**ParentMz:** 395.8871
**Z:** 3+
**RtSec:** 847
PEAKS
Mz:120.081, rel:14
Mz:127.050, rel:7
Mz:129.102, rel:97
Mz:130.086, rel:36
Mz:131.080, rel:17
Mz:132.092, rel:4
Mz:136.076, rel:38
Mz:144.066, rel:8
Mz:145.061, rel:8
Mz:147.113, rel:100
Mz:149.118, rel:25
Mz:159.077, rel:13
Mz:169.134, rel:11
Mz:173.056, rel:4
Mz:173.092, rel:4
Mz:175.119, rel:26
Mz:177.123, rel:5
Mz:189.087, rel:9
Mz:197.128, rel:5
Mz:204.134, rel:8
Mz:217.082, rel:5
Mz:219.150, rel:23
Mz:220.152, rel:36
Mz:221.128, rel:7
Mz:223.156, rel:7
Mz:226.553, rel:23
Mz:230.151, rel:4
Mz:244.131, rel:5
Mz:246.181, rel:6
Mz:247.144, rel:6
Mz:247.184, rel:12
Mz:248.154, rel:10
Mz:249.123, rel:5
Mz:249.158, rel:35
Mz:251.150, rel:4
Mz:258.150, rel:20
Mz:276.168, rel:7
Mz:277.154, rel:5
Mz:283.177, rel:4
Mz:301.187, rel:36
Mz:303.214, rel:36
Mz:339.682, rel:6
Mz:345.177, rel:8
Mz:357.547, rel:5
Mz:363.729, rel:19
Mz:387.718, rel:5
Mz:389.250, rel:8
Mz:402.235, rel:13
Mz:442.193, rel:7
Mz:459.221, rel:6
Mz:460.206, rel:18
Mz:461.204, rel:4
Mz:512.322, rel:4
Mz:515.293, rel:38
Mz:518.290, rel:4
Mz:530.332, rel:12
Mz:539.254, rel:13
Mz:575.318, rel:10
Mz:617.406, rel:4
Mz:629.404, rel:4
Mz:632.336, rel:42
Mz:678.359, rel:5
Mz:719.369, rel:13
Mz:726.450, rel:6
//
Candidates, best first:
#1 DTKN(+0.98)PVKTPGK (0.99)
PTMs: deamidation on N4
Precursor mass error: -0.5 ppm
Bond coverage: 10 of 10
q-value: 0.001
From protein: ABC-type dipeptide transport system, periplasmic component (Ferpe_1462, H9UDD8)
Peak annotations: 147.11 is y1+, 129.10 is y1-H2O+, 130.09 is y1-NH3+, 301.19 is y3+, 363.73 is y7++, 460.21 is b4+, 402.24 is y4+, 530.33 is y5+, 189.09 is a2+, 204.13 is y2+, 345.18 is b3+, 442.19 is b4-H2O+, 726.45 is y7+, 217.08 is b2+, 357.55 is y10+++, 512.32 is y5-H2O+, 283.18 is y3-H2O+, 629.40 is y6+, 173.09 is b3++

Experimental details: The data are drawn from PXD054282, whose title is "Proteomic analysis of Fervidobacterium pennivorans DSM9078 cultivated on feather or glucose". The specimen is from Fervidobacterium pennivorans DSM 9078. Experimental condition: strain: DSM 9078; genome: CP003260. Digest: trypsin. Acquisition was done on Orbitrap Exploris 480.